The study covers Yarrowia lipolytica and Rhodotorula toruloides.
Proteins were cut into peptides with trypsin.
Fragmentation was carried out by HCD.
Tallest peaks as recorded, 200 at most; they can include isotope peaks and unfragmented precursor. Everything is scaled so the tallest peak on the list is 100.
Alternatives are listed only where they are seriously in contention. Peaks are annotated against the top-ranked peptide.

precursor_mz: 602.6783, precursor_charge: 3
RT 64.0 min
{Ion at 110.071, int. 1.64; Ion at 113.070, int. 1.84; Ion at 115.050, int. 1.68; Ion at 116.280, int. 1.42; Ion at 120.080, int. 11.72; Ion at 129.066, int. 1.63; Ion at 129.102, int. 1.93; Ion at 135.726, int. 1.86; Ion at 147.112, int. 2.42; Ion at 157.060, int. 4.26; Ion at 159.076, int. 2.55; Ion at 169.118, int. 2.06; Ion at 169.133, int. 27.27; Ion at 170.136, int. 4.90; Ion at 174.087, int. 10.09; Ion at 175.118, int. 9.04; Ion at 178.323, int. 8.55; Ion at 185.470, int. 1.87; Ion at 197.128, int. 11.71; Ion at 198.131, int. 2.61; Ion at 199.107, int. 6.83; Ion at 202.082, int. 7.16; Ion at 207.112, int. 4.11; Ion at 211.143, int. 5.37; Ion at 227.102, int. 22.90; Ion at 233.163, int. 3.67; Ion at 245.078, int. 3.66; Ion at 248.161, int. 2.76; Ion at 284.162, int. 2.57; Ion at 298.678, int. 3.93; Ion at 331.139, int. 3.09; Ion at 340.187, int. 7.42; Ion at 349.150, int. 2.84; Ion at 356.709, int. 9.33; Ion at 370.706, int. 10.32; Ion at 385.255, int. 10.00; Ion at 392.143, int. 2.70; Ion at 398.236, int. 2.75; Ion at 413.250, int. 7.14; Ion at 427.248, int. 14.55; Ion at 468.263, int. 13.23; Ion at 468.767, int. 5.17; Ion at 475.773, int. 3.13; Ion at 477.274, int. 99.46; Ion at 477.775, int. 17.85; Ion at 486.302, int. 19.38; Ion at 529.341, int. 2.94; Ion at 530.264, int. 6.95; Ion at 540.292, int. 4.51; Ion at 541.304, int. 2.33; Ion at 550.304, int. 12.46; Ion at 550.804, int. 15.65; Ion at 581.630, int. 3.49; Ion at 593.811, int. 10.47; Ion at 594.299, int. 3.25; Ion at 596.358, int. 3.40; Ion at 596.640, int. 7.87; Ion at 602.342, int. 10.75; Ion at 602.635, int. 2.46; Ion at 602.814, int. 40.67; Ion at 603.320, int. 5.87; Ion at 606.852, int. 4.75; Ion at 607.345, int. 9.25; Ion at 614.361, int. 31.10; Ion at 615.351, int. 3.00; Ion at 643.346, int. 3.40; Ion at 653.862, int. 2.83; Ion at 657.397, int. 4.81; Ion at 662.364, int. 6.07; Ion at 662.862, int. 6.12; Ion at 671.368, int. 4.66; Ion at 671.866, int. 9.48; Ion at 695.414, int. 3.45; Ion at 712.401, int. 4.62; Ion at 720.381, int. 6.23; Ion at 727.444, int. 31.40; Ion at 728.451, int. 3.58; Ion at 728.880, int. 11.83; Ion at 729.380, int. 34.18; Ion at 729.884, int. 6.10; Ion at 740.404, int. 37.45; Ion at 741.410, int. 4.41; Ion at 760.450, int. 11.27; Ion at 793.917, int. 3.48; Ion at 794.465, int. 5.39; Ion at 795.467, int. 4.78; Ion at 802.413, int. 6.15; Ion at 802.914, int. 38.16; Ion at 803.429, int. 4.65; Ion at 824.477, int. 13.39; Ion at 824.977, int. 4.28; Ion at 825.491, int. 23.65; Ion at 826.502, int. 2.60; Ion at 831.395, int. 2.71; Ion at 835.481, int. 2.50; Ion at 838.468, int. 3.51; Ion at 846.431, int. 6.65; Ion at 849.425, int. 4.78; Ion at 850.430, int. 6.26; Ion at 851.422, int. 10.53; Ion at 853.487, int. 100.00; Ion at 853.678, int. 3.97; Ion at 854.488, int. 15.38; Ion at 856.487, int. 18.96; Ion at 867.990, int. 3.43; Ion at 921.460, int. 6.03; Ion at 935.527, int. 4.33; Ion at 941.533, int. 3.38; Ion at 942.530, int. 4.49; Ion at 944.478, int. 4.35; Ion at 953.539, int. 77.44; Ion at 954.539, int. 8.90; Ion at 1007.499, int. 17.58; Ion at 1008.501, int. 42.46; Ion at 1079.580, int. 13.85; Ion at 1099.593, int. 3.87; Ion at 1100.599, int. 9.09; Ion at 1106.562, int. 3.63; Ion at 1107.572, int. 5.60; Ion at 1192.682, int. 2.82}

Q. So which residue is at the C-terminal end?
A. Arginine, symbol R.

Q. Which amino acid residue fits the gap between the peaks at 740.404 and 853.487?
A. It works out to 113.083, which fits leucine or isoleucine (L/I) (residue mass 113.084).

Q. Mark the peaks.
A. 159.08 [b2], 175.12 [y1], 199.11 [internal TP], 211.14 [internal PL], 227.10 [internal PE], 298.68 [y5-H2O++], 340.19 [internal IPE], 370.71 [b7++], 385.26 [y3], 427.25 [b8++], 468.26 [y8-H2O++], 468.77 [y8-H2O++ iso1], 475.77 [b9++], 477.27 [y8++], 477.78 [y8++ iso1], 486.30 [y4], 530.26 [b5], 540.29 [b10++], 614.36 [y5], 727.44 [y6], 728.45 [y6 iso1], 740.40 [b7], 741.41 [b7 iso1], 760.45 [y13++], 824.48 [y14++], 824.98 [y14++ iso1], 825.49 [a8], 826.50 [a8 iso1], 835.48 [b8-H2O], 853.49 [b8], 854.49 [b8 iso1], 856.49 [y7], 867.99 [y15++], 935.53 [y8-H2O], 953.54 [y8], 954.54 [y8 iso1], 1079.58 [b10]

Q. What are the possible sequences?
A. ASQSRPLIPELQTPLR
Confidence: firm, 99%